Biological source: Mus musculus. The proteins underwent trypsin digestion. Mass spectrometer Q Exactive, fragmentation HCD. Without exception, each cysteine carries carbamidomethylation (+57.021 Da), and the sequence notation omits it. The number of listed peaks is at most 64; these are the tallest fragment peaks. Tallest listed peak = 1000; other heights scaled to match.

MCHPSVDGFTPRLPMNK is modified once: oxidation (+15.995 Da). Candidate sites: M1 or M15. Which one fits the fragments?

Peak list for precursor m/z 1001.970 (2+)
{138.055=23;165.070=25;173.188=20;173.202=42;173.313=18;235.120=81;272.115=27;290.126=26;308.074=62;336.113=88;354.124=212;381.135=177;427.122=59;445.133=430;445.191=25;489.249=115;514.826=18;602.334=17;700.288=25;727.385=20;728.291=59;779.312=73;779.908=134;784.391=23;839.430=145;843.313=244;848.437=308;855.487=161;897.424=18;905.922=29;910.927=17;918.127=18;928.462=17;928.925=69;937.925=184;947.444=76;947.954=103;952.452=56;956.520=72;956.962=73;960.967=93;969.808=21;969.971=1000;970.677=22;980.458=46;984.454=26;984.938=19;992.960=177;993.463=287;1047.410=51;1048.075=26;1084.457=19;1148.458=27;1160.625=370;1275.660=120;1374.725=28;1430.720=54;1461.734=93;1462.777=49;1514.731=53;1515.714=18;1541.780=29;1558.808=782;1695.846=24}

The peptide is M(+15.99)CHPSVDGFTPRLPMNK, with the modification on M1. Ion evidence (b3 at 445.133, y10 at 1160.625 and y14 at 1558.808) fits M1, not M15.

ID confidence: firm, 99%
Fragment ions:
internal HP: 235.120
b2: 308.074
b3-64: 381.135
b3-18: 427.122
b3: 445.133
y4: 489.249
y5: 602.334
a6: 700.288
b6: 728.291
b7-64: 779.312
y14^2: 779.908
y15-18^2: 839.430
b7: 843.313
y15^2: 848.437
y7: 855.487
y16^2: 928.462
b16^2: 928.925
prec-64^2: 969.971
prec-18^2: 992.960
prec-17^2: 993.463
b9: 1047.410
b10-64: 1084.457
b10: 1148.458
y10: 1160.625
y11: 1275.660
y12: 1374.725
y13: 1461.734
y14-17: 1541.780
y14: 1558.808
y15: 1695.846